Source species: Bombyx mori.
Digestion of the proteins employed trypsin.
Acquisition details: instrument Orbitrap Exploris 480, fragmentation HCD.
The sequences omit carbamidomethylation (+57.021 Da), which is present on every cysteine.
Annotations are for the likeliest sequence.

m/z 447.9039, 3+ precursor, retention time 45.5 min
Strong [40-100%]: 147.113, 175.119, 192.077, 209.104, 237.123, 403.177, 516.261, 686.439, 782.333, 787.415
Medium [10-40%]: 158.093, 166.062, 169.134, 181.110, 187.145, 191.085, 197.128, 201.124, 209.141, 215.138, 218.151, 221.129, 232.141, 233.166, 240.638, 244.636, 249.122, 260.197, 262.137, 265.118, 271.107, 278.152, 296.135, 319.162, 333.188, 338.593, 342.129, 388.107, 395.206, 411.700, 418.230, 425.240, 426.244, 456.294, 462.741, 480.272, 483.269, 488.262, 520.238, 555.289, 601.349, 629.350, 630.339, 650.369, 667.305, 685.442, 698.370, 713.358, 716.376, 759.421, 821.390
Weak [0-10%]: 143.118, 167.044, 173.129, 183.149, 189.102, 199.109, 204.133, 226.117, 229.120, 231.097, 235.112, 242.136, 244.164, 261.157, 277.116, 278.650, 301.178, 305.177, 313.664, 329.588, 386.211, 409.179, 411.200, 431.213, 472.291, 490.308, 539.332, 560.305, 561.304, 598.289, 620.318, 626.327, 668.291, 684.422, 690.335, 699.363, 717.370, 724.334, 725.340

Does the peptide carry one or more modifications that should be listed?
No, nothing to report.

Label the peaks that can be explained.
* 147.113 = y1+
* 262.137 = y2+
* 319.162 = y3+
* 418.230 = y4+
* 555.289 = y5+
* 626.327 = y6+
* 313.664 = y6++
* 713.358 = y7+
* 403.177 = b3+
* 516.261 = b4+
* 629.350 = b5+
* 716.376 = b6+
* 787.415 = b7+
* 462.741 = b8++
* 698.370 = b6-H2O+
* 488.262 = a4+
* 601.349 = a5+
* 759.421 = a7+
* 296.135 = internal SAH
* 395.206 = internal SAHV

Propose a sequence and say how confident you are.
MRDLISAHVGDK (99%)

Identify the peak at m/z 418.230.
At m/z 418.230 the ion is y4+, which denotes the last 4 residues (VGDK), charge 1+.

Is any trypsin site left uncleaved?
1 left uncut: after R2.

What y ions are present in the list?
y1, y2, y3, y4, y5, y6 and y7.